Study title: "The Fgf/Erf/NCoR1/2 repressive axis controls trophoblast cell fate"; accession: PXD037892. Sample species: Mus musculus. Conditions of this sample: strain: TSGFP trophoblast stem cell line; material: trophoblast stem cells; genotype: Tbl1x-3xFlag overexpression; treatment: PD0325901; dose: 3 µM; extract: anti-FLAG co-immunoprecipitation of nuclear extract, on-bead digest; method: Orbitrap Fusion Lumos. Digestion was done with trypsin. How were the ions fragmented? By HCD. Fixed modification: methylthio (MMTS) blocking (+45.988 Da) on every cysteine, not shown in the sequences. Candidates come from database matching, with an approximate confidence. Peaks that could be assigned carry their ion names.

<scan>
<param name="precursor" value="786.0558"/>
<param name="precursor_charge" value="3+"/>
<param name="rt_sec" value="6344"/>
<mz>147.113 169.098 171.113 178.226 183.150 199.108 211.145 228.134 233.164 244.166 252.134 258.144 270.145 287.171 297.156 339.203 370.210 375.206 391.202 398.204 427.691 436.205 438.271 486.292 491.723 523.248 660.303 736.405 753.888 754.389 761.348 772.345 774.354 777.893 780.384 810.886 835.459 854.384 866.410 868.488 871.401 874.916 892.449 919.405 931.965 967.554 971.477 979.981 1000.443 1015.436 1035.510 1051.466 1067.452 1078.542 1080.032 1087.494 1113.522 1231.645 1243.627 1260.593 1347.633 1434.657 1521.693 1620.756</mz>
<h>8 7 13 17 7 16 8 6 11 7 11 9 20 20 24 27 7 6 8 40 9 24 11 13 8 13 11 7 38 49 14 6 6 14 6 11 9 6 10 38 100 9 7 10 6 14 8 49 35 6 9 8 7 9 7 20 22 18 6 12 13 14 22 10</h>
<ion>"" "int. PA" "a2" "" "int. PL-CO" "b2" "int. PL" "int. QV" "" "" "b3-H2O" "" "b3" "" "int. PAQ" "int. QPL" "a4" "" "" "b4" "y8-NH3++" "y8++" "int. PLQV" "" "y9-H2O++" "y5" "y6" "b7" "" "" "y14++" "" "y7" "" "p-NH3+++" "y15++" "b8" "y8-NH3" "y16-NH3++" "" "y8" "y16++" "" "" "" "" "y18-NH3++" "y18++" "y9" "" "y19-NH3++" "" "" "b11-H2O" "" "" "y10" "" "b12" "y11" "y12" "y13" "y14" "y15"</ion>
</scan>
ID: TPAQPLQVSSSFLEPNHSSSSR
Certainty: 0.99
Lower-ranked matches: none
PTMs: none
Intensity explained: 65%
Cleavages seen: 15 of 21
Order not shown by the fragments: T1-P2, P5-L6, S18-R22